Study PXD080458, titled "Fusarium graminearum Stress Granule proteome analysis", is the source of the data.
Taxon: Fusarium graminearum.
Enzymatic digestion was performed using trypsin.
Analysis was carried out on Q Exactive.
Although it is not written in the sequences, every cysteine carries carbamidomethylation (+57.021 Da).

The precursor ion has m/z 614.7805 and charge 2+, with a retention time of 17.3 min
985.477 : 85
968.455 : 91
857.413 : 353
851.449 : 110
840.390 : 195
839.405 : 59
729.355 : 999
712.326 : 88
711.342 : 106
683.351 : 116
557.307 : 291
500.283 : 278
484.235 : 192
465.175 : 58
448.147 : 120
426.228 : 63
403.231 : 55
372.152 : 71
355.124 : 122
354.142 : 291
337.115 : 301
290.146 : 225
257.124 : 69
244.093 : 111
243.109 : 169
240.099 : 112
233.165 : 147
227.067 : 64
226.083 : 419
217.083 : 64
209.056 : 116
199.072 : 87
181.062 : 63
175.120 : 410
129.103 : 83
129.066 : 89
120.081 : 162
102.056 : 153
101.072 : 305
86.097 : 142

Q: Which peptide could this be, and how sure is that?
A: ENQQN[Deamidated]GGPLDR
Reliability: 90%
Lower-ranked matches: none close

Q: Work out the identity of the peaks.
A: 86.097 = immonium L/I; 101.072 = immonium Q; 102.056 = a1; 175.120 = y1; 226.083 = b2-H2O; 227.067 = b2-NH3; 243.109 = int. NQ; 244.093 = b2; 257.124 = int. QQ; 290.146 = y2; 354.142 = b3-H2O; 355.124 = b3-NH3; 372.152 = b3; 403.231 = y3; 484.235 = y9-H2O^2; 500.283 = y4; 557.307 = y5; 711.342 = y7-H2O; 712.326 = y7-NH3; 729.355 = y7; 839.405 = y8-H2O; 840.390 = y8-NH3; 857.413 = y8; 985.477 = y9

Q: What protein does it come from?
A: Cytochrome oxidase c assembly domain-containing protein (FUG_LOCUS831, A0A4U9F0P1, Gibberella zeae), residues 249 to 259.